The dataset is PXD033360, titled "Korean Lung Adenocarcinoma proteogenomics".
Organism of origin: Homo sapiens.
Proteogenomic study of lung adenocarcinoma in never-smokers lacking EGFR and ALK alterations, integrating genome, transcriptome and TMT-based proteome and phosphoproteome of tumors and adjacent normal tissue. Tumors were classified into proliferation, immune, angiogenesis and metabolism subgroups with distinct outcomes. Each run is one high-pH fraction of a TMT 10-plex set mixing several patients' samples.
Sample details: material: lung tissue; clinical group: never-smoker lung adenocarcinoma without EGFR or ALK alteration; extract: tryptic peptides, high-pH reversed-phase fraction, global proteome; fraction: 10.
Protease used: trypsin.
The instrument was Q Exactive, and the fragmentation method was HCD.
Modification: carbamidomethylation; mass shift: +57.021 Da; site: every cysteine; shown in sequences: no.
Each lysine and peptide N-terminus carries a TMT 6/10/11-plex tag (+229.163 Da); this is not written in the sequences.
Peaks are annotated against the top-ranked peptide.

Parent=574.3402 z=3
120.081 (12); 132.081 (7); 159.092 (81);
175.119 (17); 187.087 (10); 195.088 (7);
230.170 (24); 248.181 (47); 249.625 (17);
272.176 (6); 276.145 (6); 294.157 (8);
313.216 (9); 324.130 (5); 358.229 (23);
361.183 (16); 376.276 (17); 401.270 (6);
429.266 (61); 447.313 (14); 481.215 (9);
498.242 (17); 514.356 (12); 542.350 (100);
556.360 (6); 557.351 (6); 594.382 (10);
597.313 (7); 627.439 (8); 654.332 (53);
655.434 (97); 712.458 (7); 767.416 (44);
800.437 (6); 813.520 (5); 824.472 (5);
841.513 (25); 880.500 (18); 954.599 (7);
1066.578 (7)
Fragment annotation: 159.092: immonium W; 175.119: y1; 195.088: internal-HG; 230.170: whole tag; 249.625: y4++; 294.157: internal-GVH; 324.130: internal-HGE; 358.229: b1; 361.183: y3; 401.270: a2; 429.266: b2; 481.215: y4-NH3; 498.242: y4; 514.356: a3; 542.350: b3; 597.313: y5; 627.439: a4; 654.332: y6; 655.434: b4; 767.416: y7; 813.520: a5; 841.513: b5; 880.500: y8; 954.599: b6; 1066.578: y9
Call: QALIWLLGVHGER, firm
Modified residues: only the fixed ones | Error: +0.0 ppm | Explained intensity: 80% | Protein's organism: Homo sapiens | Observed mass: 1719.999 Da